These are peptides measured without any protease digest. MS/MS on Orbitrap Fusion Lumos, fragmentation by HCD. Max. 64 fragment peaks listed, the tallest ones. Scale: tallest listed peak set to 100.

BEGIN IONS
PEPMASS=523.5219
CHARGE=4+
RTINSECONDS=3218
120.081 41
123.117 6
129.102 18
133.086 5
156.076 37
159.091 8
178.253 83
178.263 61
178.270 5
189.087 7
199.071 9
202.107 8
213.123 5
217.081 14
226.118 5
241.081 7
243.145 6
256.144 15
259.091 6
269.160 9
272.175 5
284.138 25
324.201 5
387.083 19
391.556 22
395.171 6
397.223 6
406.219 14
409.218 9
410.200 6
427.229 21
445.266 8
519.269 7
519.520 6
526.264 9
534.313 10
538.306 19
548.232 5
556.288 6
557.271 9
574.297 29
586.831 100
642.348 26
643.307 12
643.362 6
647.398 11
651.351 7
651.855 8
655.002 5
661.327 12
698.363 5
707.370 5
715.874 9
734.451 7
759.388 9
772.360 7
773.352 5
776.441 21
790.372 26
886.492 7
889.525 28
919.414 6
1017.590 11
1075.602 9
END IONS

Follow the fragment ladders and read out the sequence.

For the precursor at m/z 523.5219 in charge state 4+, the neutral mass is 2090.058 Da.

y series, read from the C-terminus, starting from water plus a proton (19.018):
y1 156.076: +137.058 = H
y2 269.160: +113.084 = L/I
y3 406.219: +137.059 = H
y4 534.313: +128.094 = K
y5 647.398: +113.085 = L/I
y6 776.441: +129.043 = E
y7 889.525: +113.084 = L/I
y8 1075.602: +186.077 = W
Subtracting the last y ion from MH+: 1015.46 = a gap, left open

b ladder (N-terminus first), start = proton (1.007):
b2 243.145: +242.138 = a gap that could be E + L/I, or K + N
b4 427.229: +184.084 = a gap that could be P + S
b5 574.297: +147.068 = F
b6 661.327: +87.030 = S
b7 790.372: +129.045 = E
b8 919.414: +129.042 = E

The complement of y 1075.602 lies 97.06 from b 919.414: P

What the steps support is (242.138 Da)(184.084 Da)FSEEPWLELKHLH; they leave the rest open. Each L may be isoleucine.

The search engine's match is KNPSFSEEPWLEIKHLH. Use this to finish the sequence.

KN accounts for the 242.138 gap (calc. 242.138).
PS accounts for the 184.084 gap (calc. 184.085).
Its calculated mass is 2090.059 Da, and the precursor gives 2090.058.

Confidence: 99%
Fragment annotation:
120.081	imm. F
156.076	y1
159.091	imm. W
189.087	internal SE-28
199.071	internal SE-18
217.081	internal SE
226.118	b2-17
241.081	internal EE-18
243.145	b2
256.144	internal PW-28
259.091	internal EE
269.160	y2
284.138	internal PW
324.201	y5^2+
391.556	y9^3+
397.223	internal PWL
406.219	y3
409.218	b4-18
410.200	b4-17
427.229	b4
445.266	y7^2+
519.269	prec-17^4+
519.520	prec-17^4+ iso1
526.264	internal EPWL
534.313	y4
538.306	y8^2+
548.232	internal PSFSE
556.288	b5-18
557.271	b5-17
574.297	b5
586.831	y9^2+
642.348	y10-18^2+
647.398	y5
651.351	y10^2+
651.855	y10^2+ iso1
661.327	b6
715.874	y11^2+
759.388	y12^2+
772.360	b7-18
773.352	b7-17
776.441	y6
790.372	b7
889.525	y7
919.414	b8
1075.602	y8